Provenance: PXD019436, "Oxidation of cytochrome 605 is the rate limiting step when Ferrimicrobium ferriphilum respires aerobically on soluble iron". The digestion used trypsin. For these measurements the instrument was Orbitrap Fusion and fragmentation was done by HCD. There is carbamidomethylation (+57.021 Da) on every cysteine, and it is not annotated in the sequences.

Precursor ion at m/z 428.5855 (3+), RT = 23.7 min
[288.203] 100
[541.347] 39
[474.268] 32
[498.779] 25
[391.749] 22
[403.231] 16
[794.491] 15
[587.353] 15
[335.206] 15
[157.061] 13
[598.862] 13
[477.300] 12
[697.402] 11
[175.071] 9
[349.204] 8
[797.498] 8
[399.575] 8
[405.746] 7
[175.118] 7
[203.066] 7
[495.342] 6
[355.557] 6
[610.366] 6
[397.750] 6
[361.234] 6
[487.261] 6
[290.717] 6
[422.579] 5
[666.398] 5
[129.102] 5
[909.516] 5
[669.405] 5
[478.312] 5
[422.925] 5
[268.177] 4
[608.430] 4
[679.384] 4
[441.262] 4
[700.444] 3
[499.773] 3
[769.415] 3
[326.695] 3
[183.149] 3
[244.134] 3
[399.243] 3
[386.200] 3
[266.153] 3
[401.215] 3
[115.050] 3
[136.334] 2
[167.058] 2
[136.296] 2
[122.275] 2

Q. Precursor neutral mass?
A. Subtract 1.00728 from the m/z and multiply the result by 3: 1282.735 Da.

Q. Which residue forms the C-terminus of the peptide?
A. Arginine, symbol R.

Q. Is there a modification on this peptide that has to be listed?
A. No, there is none to report.

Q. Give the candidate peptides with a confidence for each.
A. SDKRPLLADLR
Confidence in the match: 99%

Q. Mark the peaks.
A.
m/z 288.203: y2
m/z 541.347: y9^2
m/z 474.268: y4
m/z 498.779: b9^2
m/z 403.231: y3
m/z 587.353: y5
m/z 598.862: y10^2
m/z 477.300: y8^2
m/z 697.402: b6
m/z 175.071: a2
m/z 349.204: b6^2
m/z 797.498: y7
m/z 399.575: y10^3
m/z 405.746: b7^2
m/z 175.118: y1
m/z 203.066: b2
m/z 495.342: int KRPL
m/z 361.234: y9^3
m/z 487.261: b4
m/z 422.579: parent-H2O^3
m/z 669.405: a6
m/z 679.384: b6-H2O
m/z 441.262: b8^2
m/z 700.444: y6
m/z 244.134: b4^2
m/z 399.243: y7^2
m/z 386.200: y3-NH3